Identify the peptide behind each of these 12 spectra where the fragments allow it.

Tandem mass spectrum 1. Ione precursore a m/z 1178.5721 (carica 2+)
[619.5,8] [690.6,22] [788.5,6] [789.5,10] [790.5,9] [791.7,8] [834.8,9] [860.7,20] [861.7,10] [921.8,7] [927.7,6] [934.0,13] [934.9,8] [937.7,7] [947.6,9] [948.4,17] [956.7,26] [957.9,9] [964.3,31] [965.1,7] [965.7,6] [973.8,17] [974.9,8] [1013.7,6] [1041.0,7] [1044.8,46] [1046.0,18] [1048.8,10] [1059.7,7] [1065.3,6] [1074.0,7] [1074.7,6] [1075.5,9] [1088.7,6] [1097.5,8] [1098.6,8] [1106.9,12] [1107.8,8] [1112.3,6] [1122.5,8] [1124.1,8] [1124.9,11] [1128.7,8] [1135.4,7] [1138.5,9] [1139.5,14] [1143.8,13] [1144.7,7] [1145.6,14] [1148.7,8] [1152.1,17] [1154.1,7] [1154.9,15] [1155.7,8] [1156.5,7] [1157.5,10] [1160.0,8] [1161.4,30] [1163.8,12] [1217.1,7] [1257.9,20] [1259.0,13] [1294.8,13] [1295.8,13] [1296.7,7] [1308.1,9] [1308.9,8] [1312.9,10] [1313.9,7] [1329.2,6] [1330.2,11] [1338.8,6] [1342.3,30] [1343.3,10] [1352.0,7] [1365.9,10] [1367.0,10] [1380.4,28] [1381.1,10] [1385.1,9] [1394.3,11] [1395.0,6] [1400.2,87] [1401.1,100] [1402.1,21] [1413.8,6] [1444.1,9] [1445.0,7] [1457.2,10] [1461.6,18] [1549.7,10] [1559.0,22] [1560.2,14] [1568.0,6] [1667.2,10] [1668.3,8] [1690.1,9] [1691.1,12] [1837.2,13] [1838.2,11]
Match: EFGSVFMDDANVALAVASAGWAK, 99%
Formula: C106H158N26O33S; Precursor neutral mass: 2355.130 Da; Order taken from the database: E1-V5, D9-A10, S18-K23
Peak assignments:
- 619.5: y6
- 690.6: y7
- 789.5: y8
- 860.7: y9
- 973.8: y10
- 1044.8: y11
- 1143.8: y12
- 1257.9: y13
- 1444.1: y15
- 1559.0: y16
- 1690.1: y17
- 1837.2: y18
- 1312.9: b12
- 1568.0: b15
- 1294.8: b12-H2O
- 1295.8: b12-NH3
- 1365.9: b13-H2O
- 861.7: y9 iso1
- 974.9: y10 iso1
- 1046.0: y11 iso1
- 1144.7: y12 iso1
- 1259.0: y13 iso1
- 1296.7: b12-NH3 iso1
- 1313.9: b12 iso1
- 1367.0: b13-H2O iso1
- 1445.0: y15 iso1
- 1560.2: y16 iso1
- 1691.1: y17 iso1
- 1838.2: y18 iso1

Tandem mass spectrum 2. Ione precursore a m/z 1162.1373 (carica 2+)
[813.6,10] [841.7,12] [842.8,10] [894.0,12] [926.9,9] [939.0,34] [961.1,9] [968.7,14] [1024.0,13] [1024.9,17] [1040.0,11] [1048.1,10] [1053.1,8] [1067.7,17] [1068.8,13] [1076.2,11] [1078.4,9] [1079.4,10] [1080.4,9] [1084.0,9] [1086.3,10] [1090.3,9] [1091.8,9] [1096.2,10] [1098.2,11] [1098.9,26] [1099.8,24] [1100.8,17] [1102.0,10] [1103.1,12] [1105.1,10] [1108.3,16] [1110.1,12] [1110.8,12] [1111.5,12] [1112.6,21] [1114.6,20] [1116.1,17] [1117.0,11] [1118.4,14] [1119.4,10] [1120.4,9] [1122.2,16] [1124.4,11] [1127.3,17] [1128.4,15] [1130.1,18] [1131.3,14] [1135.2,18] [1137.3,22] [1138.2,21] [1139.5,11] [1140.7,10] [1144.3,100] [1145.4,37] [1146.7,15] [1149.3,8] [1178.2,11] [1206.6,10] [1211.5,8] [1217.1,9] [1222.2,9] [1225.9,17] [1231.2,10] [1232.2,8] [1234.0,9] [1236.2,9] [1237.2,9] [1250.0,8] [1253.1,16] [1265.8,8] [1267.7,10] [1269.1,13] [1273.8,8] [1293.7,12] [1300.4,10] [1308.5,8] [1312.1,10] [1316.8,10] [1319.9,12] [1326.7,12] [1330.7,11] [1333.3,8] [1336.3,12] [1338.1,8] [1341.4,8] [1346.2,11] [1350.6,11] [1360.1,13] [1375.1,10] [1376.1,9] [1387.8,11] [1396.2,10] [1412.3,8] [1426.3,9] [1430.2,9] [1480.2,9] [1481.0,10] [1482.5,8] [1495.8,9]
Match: RFQPVNVPEPTVDETIQILK, 90%
Formula: C105H171N27O32; Precursor neutral mass: 2322.260 Da; Order taken from the database: R1-T11, V12-K20
Peak assignments:
- 1265.8: b11

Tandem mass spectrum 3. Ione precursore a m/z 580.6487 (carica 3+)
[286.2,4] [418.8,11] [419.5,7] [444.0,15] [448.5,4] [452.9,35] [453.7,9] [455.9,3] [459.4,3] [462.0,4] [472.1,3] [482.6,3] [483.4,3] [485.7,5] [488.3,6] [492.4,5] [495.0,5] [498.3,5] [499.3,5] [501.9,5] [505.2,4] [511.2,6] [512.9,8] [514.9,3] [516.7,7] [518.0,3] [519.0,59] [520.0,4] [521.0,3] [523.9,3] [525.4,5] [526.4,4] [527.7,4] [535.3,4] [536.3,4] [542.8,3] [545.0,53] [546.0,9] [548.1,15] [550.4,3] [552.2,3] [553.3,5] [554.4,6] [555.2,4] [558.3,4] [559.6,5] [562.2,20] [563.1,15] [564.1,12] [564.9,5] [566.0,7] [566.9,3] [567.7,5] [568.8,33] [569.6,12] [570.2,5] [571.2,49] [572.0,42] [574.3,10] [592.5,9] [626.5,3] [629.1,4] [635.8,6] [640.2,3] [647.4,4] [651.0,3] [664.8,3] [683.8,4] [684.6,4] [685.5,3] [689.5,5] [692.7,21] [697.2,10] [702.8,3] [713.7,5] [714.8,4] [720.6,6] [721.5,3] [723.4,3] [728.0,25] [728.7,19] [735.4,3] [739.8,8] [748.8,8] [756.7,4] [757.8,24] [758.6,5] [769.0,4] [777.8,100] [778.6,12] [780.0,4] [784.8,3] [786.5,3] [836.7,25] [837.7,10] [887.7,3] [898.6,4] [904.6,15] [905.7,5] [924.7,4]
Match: ILSKPSPLPSQGSGESR, 95%
Formula: C74H126N22O26; Precursor neutral mass: 1738.924 Da; Order taken from the database: S3-P7, P9-G12, S13-R17
Peak assignments:
- 535.3: y5
- 452.9: y9++
- 757.8: y15++
- 723.4: b7
- 836.7: b8
- 418.8: b8++
- 574.3: y6-H2O
- 592.5: y6 or y12-H2O++
- 837.7: b8 iso1

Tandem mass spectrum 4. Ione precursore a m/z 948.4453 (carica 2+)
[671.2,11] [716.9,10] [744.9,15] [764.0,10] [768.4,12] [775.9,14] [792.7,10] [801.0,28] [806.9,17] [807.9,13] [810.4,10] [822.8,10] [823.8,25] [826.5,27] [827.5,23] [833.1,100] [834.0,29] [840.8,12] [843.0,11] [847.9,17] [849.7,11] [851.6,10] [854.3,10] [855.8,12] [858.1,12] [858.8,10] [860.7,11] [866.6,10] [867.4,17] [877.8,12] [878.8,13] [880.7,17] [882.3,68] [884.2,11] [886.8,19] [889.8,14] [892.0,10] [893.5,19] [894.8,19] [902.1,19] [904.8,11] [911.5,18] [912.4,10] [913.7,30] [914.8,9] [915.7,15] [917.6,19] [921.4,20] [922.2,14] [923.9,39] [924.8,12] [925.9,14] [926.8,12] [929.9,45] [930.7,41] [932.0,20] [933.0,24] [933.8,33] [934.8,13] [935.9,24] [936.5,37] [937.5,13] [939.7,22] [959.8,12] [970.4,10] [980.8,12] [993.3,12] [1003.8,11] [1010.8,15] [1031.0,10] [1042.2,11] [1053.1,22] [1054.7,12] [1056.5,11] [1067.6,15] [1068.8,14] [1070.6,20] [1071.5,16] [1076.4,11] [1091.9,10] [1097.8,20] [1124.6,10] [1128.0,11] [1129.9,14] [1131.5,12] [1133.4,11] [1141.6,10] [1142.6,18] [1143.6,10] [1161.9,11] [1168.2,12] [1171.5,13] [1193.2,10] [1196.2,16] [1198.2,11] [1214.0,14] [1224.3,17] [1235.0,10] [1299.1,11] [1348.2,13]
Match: LFFEDFSALDQHVNVD, 90%
Formula: C87H122N20O28; Precursor neutral mass: 1894.876 Da; Order taken from the database: L1-F6, A8-L9, D10-V15
Peak assignments:
- 826.5: y7
- 1010.8: y9
- 1097.8: y10
- 1070.6: b9
- 882.3: b15++
- 1071.5: b9 iso1

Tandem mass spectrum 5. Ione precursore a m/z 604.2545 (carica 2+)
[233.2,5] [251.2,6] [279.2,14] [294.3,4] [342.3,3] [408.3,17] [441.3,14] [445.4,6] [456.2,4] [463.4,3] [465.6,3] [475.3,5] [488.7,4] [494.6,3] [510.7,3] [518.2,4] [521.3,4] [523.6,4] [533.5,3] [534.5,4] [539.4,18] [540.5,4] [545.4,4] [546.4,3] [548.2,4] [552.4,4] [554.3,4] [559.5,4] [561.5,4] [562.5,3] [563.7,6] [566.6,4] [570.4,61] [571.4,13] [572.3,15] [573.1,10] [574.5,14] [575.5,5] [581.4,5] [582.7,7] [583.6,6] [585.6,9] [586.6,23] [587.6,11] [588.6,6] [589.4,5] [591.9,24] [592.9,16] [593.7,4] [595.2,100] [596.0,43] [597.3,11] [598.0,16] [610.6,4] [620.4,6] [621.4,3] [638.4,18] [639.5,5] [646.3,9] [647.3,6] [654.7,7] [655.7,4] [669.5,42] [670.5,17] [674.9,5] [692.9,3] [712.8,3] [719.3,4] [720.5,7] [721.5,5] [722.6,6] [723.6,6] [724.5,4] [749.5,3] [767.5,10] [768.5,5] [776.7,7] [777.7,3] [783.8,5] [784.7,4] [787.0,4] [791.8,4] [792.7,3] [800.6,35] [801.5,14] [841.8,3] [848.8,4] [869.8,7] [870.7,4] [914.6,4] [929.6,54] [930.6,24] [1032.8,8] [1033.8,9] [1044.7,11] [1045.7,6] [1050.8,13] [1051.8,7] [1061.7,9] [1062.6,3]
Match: YDEMVEFM[Oxidation]K, 99%
Formula: C53H78N10O18S2; Species: Selaginella moellendorffii; Precursor neutral mass: 1206.494 Da; Order taken from the database: M8-K9
Peak assignments:
- 294.3: y2
- 441.3: y3
- 570.4: y4
- 669.5: y5
- 800.6: y6
- 929.6: y7
- 1044.7: y8
- 279.2: b2
- 408.3: b3
- 539.4: b4
- 638.4: b5
- 767.5: b6
- 914.6: b7
- 552.4: y4-H2O
- 521.3: b4-H2O
- 620.4: b5-H2O
- 749.5: b6-H2O
- 595.2: p-H2O++
- 540.5: b4 iso1
- 571.4: y4 iso1
- 621.4: b5-H2O iso1
- 639.5: b5 iso1
- 670.5: y5 iso1
- 768.5: b6 iso1
- 801.5: y6 iso1
- 930.6: y7 iso1
- 1045.7: y8 iso1

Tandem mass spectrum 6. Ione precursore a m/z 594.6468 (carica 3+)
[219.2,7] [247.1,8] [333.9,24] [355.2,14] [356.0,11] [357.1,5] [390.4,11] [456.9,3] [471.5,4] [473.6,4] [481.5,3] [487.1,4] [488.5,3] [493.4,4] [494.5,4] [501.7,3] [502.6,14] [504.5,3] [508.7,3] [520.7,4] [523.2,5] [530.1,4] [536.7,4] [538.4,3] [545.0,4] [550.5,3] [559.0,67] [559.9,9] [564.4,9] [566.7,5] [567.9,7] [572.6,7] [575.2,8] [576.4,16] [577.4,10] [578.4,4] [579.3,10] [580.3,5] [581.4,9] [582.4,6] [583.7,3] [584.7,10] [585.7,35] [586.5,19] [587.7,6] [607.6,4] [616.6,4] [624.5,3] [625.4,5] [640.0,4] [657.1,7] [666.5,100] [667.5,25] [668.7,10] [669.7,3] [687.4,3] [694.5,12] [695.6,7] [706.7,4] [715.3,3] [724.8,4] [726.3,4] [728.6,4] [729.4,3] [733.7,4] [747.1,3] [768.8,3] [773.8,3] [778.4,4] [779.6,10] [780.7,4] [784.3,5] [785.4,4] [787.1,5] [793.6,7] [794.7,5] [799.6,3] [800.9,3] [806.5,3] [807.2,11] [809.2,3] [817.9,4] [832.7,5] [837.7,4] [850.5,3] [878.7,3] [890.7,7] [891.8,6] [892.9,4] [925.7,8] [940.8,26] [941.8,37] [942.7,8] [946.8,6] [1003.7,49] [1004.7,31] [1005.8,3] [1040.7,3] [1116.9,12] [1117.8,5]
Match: GIFWQEEIIPFFQK, 80% or none of these, 20%
Precursor neutral mass: 1780.919 Da
Peak assignments:
- 666.5: y5
- 333.9: y5++
- 779.6: y6
- 390.4: y6++
- 504.5: b4
- 890.7: b7
- 1003.7: b8
- 1116.9: b9
- 559.0: b9++
- 502.6: b8++ or y8-H2O++
- 667.5: y5 iso1
- 780.7: y6 iso1
- 1004.7: b8 iso1
- 1117.8: b9 iso1

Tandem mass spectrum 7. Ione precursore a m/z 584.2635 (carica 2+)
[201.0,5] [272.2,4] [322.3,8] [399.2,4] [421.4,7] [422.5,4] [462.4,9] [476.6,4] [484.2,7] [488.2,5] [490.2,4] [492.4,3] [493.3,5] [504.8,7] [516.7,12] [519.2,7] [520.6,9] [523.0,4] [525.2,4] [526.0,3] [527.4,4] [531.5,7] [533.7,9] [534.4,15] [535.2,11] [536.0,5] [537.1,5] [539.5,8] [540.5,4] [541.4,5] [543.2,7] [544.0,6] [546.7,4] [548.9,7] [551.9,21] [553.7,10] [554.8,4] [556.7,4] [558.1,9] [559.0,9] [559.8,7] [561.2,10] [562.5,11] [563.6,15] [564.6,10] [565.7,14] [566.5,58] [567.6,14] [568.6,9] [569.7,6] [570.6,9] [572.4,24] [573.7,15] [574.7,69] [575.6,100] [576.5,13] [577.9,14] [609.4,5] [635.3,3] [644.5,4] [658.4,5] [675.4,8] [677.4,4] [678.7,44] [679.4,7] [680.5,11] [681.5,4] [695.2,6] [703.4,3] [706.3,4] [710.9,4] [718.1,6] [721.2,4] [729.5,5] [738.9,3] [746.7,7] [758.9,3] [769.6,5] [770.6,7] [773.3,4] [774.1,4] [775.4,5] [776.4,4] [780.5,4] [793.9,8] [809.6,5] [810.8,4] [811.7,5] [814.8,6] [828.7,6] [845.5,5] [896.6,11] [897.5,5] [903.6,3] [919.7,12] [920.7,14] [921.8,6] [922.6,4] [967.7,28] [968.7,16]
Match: AEASEAFAEDK, 98%
Formula: C49H74N12O21; Species: Selaginella moellendorffii; Precursor neutral mass: 1166.512 Da; Order taken from the database: A1-E2, S4-E5, A8-K11
Peak assignments:
- 462.4: y4
- 609.4: y5
- 680.5: y6
- 896.6: y8
- 967.7: y9
- 272.2: b3
- 706.3: b7
- 541.4: b6-H2O
- 575.6: p-H2O++
- 681.5: y6 iso1
- 897.5: y8 iso1
- 968.7: y9 iso1

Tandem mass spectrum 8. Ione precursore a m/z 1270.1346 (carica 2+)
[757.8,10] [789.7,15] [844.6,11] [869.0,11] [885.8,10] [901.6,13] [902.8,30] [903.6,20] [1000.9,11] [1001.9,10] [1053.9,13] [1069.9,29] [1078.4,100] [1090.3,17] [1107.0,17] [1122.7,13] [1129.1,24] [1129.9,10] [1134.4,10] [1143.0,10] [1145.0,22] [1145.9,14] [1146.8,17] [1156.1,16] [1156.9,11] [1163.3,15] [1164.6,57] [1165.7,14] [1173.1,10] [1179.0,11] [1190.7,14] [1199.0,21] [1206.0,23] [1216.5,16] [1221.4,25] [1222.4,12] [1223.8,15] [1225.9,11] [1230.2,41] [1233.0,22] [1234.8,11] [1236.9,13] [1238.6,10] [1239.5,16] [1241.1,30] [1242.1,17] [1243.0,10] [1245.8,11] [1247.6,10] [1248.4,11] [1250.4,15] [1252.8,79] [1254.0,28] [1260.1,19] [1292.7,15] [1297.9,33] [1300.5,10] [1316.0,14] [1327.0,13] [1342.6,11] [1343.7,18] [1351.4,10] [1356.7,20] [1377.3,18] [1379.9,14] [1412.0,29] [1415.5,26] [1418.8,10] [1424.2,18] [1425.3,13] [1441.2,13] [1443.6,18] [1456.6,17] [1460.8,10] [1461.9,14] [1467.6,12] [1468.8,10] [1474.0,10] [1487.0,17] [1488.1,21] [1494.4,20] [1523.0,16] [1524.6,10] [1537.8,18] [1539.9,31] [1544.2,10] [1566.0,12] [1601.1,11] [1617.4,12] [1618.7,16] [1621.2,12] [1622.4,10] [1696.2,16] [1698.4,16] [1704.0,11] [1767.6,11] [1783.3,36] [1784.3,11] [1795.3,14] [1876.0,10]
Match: VIGDPFQSGVQNGPQINQEQLDR, 90%
Formula: C108H171N33O38; Precursor neutral mass: 2538.255 Da; Order taken from the database: V1-D4, P5-Q7, P14-I16, N17-R23
Peak assignments:
- 902.8: y7
- 1241.1: y10
- 1297.9: y11
- 1412.0: y12
- 1539.9: y13
- 1696.2: y15
- 1783.3: y16
- 1078.4: y19++
- 757.8: b7
- 844.6: b8
- 901.6: b9
- 1000.9: b10
- 1225.9: b12-NH3
- 1379.9: b14-NH3
- 903.6: y7 iso1
- 1242.1: y10 iso1
- 1784.3: y16 iso1

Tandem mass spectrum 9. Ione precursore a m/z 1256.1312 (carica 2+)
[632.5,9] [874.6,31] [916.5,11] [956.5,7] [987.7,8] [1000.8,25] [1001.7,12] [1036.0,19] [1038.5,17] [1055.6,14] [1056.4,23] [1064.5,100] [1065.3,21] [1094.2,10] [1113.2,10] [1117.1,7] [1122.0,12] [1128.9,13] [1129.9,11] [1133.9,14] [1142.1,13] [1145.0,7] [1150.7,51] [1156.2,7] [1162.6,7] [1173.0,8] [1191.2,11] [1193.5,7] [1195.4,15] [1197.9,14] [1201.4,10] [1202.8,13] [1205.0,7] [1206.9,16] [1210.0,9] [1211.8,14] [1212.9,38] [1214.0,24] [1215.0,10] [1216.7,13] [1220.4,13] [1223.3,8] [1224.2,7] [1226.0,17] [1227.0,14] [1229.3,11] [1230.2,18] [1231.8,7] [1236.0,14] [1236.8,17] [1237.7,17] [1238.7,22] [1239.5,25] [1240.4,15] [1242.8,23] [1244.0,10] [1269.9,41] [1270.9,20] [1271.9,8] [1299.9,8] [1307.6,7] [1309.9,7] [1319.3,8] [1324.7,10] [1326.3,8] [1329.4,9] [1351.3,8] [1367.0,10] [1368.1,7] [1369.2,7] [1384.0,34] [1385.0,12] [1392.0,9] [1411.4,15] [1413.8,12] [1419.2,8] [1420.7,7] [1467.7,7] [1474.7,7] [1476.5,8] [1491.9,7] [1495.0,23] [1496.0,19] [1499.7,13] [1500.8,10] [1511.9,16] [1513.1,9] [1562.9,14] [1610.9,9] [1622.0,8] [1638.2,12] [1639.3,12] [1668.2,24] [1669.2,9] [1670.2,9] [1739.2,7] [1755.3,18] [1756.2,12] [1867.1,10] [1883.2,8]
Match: VIGDPFQSGVQNGPQINQEQLDK, 99%
Formula: C108H171N31O38; Precursor neutral mass: 2510.248 Da; Order taken from the database: I2-G3, P5-F6, Q7-S8, P14-Q15, N17-Q18, E19-K23
Peak assignments:
- 632.5: y5
- 874.6: y7
- 987.7: y8
- 1212.9: y10
- 1269.9: y11
- 1384.0: y12
- 1511.9: y13
- 1610.9: y14
- 1668.2: y15
- 1883.2: y17
- 1064.5: y19++
- 1122.0: y20++
- 1206.9: y22++
- 1000.8: b10
- 1128.9: b11
- 1242.8: b12
- 1299.9: b13
- 1638.2: b16
- 1001.7: b10 iso1
- 1129.9: b11 iso1
- 1214.0: y10 iso1
- 1244.0: b12 iso1
- 1270.9: y11 iso1
- 1385.0: y12 iso1
- 1513.1: y13 iso1
- 1639.3: b16 iso1
- 1669.2: y15 iso1

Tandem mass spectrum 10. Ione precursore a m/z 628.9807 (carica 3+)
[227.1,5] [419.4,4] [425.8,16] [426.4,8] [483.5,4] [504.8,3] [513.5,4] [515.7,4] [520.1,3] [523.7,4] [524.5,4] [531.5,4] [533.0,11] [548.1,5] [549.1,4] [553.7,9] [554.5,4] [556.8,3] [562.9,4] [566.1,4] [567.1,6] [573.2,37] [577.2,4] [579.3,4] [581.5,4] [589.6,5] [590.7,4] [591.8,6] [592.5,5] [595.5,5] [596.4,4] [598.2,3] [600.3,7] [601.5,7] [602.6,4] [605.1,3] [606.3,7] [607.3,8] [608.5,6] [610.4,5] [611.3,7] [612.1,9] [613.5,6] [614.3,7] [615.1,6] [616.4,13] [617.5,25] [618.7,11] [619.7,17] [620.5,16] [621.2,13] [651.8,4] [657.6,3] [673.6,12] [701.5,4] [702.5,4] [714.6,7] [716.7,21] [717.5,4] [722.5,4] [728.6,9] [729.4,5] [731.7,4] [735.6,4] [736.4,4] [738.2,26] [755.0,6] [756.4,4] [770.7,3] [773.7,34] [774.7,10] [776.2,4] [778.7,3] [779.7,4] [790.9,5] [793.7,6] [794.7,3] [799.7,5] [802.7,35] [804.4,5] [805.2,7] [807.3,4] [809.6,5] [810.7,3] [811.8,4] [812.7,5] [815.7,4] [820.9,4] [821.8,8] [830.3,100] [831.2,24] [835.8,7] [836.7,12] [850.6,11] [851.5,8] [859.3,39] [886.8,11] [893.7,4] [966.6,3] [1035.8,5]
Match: LLLNYGFVDPDNPHDR, 99%
Formula: C85H125N23O26; Precursor neutral mass: 1883.920 Da; Order taken from the database: G6-F7, V8-D9, P10-R16
Peak assignments:
- 850.6: y7
- 425.8: y7++
- 533.0: y9++
- 716.7: y12++
- 773.7: y13++
- 830.3: y14++
- 886.8: y15++
- 617.5: b5
- 1035.8: b9
- 821.8: b7 or y14-NH3++
- 618.7: b5 iso1

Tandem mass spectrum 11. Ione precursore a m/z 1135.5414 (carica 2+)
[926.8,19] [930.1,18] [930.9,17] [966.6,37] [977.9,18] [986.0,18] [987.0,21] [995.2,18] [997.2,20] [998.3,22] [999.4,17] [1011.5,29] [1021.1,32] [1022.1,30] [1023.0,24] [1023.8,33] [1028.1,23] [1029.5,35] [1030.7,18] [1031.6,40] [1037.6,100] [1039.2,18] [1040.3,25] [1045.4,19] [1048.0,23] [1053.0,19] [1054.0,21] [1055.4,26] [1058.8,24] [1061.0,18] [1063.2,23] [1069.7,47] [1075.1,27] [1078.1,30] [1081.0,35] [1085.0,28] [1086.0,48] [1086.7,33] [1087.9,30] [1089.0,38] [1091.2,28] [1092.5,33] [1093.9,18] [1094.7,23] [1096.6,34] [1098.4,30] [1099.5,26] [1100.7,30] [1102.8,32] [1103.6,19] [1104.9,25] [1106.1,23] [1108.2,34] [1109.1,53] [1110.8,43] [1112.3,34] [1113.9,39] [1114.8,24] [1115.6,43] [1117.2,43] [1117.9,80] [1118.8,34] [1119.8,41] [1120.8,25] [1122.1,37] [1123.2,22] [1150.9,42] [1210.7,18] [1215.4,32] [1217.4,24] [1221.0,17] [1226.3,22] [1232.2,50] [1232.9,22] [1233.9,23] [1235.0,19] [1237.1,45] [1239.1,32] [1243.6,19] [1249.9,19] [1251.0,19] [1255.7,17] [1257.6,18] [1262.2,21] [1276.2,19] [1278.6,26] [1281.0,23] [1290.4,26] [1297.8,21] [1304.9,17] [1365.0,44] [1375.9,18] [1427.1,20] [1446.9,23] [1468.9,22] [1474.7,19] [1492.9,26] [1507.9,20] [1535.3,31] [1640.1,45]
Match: TSLMVVFQDVIADESEEETK, 90%
Formula: C97H156N22O38S; Precursor neutral mass: 2269.068 Da; Order taken from the database: T1-V6, D13-K20
Peak assignments:
- 966.6: y8
- 1037.6: y9
- 1150.9: y10
- 1249.9: y11
- 1365.0: y12
- 1492.9: y13
- 1640.1: y14
- 1233.9: b11
- 1304.9: b12
- 1235.0: b11 iso1
- 1251.0: y11 iso1

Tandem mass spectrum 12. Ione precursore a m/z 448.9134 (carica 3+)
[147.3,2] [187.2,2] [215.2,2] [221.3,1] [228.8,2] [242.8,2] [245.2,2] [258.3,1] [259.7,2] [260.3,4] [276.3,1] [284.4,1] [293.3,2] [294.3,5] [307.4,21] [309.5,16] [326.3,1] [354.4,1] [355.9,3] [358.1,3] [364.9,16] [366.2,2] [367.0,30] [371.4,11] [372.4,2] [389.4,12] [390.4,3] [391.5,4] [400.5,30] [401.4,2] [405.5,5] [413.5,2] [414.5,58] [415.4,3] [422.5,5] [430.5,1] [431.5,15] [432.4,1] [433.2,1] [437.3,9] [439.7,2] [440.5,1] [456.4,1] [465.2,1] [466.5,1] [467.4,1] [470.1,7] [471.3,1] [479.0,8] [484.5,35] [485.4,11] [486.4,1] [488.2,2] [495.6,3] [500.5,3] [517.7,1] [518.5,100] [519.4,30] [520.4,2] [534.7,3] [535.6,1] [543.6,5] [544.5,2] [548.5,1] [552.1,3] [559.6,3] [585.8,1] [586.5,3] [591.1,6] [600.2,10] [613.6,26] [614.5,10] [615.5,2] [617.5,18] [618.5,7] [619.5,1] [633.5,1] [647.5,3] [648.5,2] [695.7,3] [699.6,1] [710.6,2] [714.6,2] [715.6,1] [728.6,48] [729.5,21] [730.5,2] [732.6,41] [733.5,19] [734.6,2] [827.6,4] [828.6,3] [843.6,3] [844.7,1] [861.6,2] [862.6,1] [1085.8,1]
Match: KELLEDVEELK, 99%
Formula: C59H101N13O22; Species: Selaginella moellendorffii; Precursor neutral mass: 1343.718 Da; Order taken from the database: K1-L3
Peak assignments:
- 147.3: y1
- 260.3: y2
- 389.4: y3
- 518.5: y4
- 617.5: y5
- 309.5: y5++
- 732.6: y6
- 367.0: y6++
- 861.6: y7
- 431.5: y7++
- 488.2: y8++
- 371.4: b3
- 484.5: b4
- 242.8: b4++
- 613.6: b5
- 307.4: b5++
- 728.6: b6
- 364.9: b6++
- 827.6: b7
- 414.5: b7++
- 543.6: b9++
- 500.5: y4-H2O
- 714.6: y6-H2O
- 843.6: y7-H2O
- 710.6: b6-H2O
- 479.0: b8++ or y8-H2O++
- 600.2: b10++ or y10-H2O++
- 390.4: y3 iso1
- 485.4: b4 iso1
- 519.4: y4 iso1
- 614.5: b5 iso1
- 618.5: y5 iso1
- 729.5: b6 iso1
- 733.5: y6 iso1
- 828.6: b7 iso1
- 844.7: y7-H2O iso1
- 862.6: y7 iso1

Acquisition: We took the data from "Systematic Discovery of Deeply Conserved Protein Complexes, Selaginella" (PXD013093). Organism(s): Selaginella moellendorffii. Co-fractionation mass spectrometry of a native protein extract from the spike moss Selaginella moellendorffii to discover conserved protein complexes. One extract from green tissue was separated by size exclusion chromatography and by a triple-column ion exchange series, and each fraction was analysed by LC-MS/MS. The digest was prepared with trypsin. Acquisition was done on Orbitrap Fusion Lumos. Fragment masses are of low resolution, good to about 0.5 m/z.